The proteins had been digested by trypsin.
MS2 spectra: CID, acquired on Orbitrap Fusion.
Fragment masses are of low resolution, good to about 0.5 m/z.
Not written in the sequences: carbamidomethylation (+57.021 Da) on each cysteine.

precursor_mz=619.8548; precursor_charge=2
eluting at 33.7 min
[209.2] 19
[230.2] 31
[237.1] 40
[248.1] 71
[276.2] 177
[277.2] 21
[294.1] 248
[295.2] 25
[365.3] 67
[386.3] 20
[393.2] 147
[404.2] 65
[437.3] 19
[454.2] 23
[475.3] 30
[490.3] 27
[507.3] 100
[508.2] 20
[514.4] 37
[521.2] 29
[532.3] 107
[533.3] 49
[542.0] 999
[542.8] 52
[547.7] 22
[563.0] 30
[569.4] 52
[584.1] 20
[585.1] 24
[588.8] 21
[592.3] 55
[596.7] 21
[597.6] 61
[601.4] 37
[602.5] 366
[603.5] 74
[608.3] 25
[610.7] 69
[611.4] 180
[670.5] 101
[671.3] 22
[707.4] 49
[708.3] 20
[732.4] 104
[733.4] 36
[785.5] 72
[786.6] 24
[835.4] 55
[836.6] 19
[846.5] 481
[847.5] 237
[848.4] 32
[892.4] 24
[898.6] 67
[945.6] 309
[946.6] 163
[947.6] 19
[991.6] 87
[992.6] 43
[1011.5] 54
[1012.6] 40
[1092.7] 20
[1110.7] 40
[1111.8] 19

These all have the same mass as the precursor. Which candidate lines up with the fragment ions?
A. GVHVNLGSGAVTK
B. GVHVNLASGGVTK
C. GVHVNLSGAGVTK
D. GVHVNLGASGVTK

C - GVHVNLSGAGVTK.

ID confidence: confident
Fragment assignments:
- y11++, 542.0
- y9+, 846.5
- b6-H2O+ or y7-NH3+, 602.5
- y10+, 945.6
- b3+, 294.1
- y9+ M+1, 847.5
- b3-H2O+, 276.2
- y10+ M+1, 946.6
- b4+, 393.2
- y6+, 532.3
- y8+, 732.4
- b5+, 507.3
- b11+, 991.6
- y2+, 248.1
- a4+, 365.3
- y4+, 404.2
- b9+, 835.4
- b7+, 707.4
- y6+ M+1, 533.3
- b11+ M+1, 992.6
- y7-H2O+, 601.4
- y6-H2O+, 514.4
- y8+ M+1, 733.4
- y2-H2O+, 230.2
- y5+, 475.3
- b5-NH3+, 490.3
- b10+, 892.4
- b5+ M+1, 508.2
- b7+ M+1, 708.3
- b9+ M+1, 836.6